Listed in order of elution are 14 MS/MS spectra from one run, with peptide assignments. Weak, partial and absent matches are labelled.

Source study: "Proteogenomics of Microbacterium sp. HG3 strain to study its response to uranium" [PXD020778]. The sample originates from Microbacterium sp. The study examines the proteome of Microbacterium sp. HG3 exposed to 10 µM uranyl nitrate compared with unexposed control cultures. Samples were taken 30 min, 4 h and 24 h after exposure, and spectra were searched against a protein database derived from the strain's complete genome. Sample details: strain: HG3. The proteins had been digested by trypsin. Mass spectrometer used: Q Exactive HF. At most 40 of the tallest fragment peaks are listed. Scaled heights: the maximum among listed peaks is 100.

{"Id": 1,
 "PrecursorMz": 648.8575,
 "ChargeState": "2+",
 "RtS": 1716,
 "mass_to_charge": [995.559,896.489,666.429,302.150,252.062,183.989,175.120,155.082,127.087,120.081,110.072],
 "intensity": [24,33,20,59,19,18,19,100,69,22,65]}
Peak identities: 110.072 (immonium H); 120.081 (immonium F); 127.087 (a2); 155.082 (b2); 302.150 (b3); 666.429 (y5); 896.489 (y7); 995.559 (y8)
Leading candidate: GPFVDDHLLRK
Reliability: 90%

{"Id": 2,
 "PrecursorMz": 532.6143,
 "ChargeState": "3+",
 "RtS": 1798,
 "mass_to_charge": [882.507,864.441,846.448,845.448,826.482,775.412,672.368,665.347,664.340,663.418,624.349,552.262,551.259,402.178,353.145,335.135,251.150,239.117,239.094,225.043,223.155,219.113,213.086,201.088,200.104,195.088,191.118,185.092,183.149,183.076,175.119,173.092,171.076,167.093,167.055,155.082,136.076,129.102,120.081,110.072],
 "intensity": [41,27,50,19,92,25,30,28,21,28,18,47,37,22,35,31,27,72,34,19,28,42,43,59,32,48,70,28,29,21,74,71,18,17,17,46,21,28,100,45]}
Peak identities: 129.102 (y1-18); 167.093 (y3(2+)); 173.092 (a2); 183.076 (b2-18); 201.088 (b2); 672.368 (y7); 882.507 (y9)
Leading candidate: EASTIPDPIGKGPGEK
Reliability: 90%

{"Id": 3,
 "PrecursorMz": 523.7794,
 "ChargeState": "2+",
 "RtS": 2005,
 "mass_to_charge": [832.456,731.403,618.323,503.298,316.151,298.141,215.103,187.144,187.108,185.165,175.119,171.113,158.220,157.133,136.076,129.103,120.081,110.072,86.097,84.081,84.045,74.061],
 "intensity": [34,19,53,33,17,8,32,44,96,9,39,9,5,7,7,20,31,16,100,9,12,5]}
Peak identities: 74.061 (immonium T); 86.097 (immonium L/I); 171.113 (internal AV); 175.119 (y1); 187.108 (a2); 215.103 (b2); 298.141 (b3-18); 316.151 (b3); 503.298 (y5); 618.323 (y6); 731.403 (y7); 832.456 (y8)
Leading candidate: DVTIDTGAVR
Reliability: 99%

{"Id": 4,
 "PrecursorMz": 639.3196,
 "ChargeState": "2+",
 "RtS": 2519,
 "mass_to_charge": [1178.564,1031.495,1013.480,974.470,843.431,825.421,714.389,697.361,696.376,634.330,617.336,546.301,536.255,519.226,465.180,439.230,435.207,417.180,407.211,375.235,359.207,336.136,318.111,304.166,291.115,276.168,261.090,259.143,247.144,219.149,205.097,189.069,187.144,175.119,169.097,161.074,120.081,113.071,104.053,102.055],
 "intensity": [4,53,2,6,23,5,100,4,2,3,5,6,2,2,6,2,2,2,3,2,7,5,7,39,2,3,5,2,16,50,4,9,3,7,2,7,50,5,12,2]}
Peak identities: 102.055 (immonium E); 104.053 (immonium M); 120.081 (immonium F); 161.074 (internal GM-28); 169.097 (internal PA); 175.119 (y1); 189.069 (internal GM); 205.097 (internal FG); 219.149 (a2); 247.144 (b2); 259.143 (y2-17); 261.090 (internal ME); 276.168 (y2); 304.166 (b3); 318.111 (internal GME); 336.136 (internal FGM); 375.235 (y3); 407.211 (a4); 435.207 (b4); 439.230 (internal PAGNV); 465.180 (internal FGME); 546.301 (y5); 617.336 (y6); 696.376 (y7-18); 697.361 (y7-17); 714.389 (y7); 825.421 (y8-18); 843.431 (y8); 974.470 (y9); 1013.480 (y10-18); 1031.495 (y10); 1178.564 (y11)
Leading candidate: VFGMEPAGNVTR
Reliability: 99%

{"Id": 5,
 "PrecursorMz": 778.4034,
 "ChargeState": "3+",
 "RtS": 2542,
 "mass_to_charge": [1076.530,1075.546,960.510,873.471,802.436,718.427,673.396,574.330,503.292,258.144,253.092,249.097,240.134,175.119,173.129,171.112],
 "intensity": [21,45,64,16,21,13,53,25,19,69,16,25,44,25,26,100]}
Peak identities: 171.112 (b2); 175.119 (y1); 240.134 (b3-18); 253.092 (internal DH); 258.144 (b3); 503.292 (y5); 574.330 (y6); 673.396 (y7); 802.436 (y8); 873.471 (y9); 960.510 (y10); 1075.546 (y11)
Leading candidate: VASLTVDHGLQHDSAEVASVAAR
Reliability: 90%

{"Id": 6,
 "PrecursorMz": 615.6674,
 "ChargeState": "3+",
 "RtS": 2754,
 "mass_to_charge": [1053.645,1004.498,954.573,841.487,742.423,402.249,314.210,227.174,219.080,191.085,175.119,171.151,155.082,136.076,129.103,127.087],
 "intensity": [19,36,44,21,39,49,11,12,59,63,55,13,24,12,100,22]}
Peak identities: 155.082 (b2-64); 175.119 (y1); 191.085 (a2); 219.080 (b2); 314.210 (internal TLV); 402.249 (y4); 742.423 (y7); 841.487 (y8); 954.573 (y9); 1004.498 (b9); 1053.645 (y10)
Leading candidate: M[+15.9949]ATEETLVLVKPDGVAR
Reliability: 90%

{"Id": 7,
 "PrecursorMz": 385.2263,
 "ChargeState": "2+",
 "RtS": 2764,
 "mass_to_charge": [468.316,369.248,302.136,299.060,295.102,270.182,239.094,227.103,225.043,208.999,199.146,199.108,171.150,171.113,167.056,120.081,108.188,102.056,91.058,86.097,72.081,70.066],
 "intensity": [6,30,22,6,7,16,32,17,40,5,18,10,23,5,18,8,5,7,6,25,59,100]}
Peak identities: 70.066 (immonium P); 72.081 (immonium V); 102.056 (immonium E); 171.113 (internal VA); 171.150 (a2); 199.108 (internal PE-28); 199.146 (b2); 227.103 (internal PE); 270.182 (internal VVA); 302.136 (y3); 369.248 (b4); 468.316 (b5)
Leading candidate: VVVAVPEG
Reliability: 90%

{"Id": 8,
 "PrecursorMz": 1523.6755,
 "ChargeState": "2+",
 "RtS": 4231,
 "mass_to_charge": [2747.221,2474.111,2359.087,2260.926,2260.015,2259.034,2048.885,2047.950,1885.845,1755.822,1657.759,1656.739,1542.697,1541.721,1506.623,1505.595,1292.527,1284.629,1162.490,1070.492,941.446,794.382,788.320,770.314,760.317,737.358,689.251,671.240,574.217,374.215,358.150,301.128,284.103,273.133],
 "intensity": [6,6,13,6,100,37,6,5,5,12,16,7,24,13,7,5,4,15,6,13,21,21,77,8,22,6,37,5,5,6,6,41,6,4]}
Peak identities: 273.133 (a2); 301.128 (b2); 358.150 (b3); 374.215 (y3); 574.217 (b5); 671.240 (b6-18); 689.251 (b6); 737.358 (y6); 770.314 (b7-18); 788.320 (b7); 794.382 (y7); 941.446 (y8); 1070.492 (y9); 1162.490 (b10); 1284.629 (y11); 1505.595 (b13); 1541.721 (y13); 1656.739 (y14); 1755.822 (y15); 2047.950 (y17); 2259.034 (y19)
Leading candidate: YHGTDDVPNYEVDQETLEFGYAEQAR
Reliability: 99%

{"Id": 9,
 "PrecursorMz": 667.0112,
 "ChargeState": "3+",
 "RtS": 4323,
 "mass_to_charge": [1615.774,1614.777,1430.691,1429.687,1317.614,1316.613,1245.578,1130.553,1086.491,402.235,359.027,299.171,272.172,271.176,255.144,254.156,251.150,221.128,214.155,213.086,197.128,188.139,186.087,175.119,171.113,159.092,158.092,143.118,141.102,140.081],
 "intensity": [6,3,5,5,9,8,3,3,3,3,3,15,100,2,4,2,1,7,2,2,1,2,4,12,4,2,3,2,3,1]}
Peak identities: 143.118 (a2); 158.092 (y1-17); 171.113 (b2); 175.119 (y1); 186.087 (internal GQ); 213.086 (internal PD); 255.144 (y2-17); 271.176 (a3); 272.172 (y2); 299.171 (b3)
Leading candidate: IGQIADFERDGSLLPDPR
Reliability: 60%

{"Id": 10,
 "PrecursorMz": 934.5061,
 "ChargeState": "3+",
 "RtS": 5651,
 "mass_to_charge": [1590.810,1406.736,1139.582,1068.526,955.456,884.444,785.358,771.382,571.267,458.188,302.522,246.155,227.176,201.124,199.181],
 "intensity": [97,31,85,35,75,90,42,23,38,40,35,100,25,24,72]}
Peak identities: 199.181 (a2); 201.124 (internal TV); 227.176 (b2); 246.155 (y2); 458.188 (internal PSGTD); 571.267 (internal PSGTDI); 785.358 (y7); 955.456 (y9); 1068.526 (y10); 1139.582 (y11); 1406.736 (y14); 1590.810 (y16)
Leading candidate: LLPSGTDITVITPSPAVALAVAEHSDAR
Reliability: 90%

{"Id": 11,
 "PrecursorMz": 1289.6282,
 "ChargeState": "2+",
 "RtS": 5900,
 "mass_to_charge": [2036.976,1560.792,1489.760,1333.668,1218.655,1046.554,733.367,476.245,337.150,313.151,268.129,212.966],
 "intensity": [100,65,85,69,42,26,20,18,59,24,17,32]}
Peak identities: 313.151 (internal PTN); 1046.554 (y10); 1333.668 (y13); 1489.760 (y15); 1560.792 (y16); 2036.976 (y20)
Leading candidate: AASPTNPYSEAGVDTAAGDLAVELMK
Reliability: 60%

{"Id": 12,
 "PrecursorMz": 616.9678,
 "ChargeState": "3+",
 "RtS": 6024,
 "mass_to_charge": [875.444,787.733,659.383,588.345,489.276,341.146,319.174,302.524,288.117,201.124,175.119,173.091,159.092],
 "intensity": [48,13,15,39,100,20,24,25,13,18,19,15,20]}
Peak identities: 159.092 (immonium W); 173.091 (a2); 175.119 (y1); 201.124 (internal VT); 288.117 (b3); 319.174 (y3); 341.146 (b4-18); 489.276 (y5); 588.345 (y6); 659.383 (y7); 875.444 (y9)
Leading candidate: EASAMWQAVTDAVGISGR
Reliability: 90%

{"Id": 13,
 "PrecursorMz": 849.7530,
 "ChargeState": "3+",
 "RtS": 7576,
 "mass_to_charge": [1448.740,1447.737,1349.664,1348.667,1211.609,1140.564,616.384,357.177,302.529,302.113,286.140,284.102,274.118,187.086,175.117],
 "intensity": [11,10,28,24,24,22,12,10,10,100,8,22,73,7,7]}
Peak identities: 175.117 (y1); 274.118 (a2); 284.102 (b2-18); 286.140 (internal GVE); 302.113 (b2); 357.177 (internal EAGV); 616.384 (y5); 1140.564 (y9); 1211.609 (y10); 1348.667 (y11); 1349.664 (y11 M+1); 1447.737 (y12); 1448.740 (y12 M+1)
Leading candidate: DWLTEAGVEVVHADFFDTLQVR
Reliability: 90%

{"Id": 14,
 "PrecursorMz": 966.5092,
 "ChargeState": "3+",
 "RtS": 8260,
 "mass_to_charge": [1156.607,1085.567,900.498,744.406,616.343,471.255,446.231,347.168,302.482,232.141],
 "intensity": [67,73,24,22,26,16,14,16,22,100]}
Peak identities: 232.141 (y2); 347.168 (y3); 446.231 (y4); 471.255 (b5); 616.343 (y6); 744.406 (y7); 900.498 (y9); 1085.567 (y11); 1156.607 (y12)
Leading candidate: AITNAASGPLAAVESFAAVAGQGVQGIVDGR
Reliability: 90%